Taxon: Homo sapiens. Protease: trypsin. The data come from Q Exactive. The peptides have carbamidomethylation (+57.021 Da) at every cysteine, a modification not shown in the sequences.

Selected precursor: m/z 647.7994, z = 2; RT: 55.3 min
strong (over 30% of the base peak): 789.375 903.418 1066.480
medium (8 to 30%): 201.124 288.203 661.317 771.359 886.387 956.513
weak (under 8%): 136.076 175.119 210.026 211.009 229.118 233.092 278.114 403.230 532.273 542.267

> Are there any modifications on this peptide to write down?
No reportable modification.

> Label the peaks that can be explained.
y1 +R (175.119), y2 +L (288.203), y3 +D (403.230), y4 +E (532.273), y5 +E (661.317), y6 +Q (789.375), y7 +N (903.418), y8 +Y (1066.480), b2 +DI (229.118), y6-H2O (771.359), y7-NH3 (886.387), a2 (201.124), int. YN (278.114), Y immonium (136.076)

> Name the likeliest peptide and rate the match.
1. DIYNQEEDLR	very high, 99%

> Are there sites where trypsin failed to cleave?
It has none.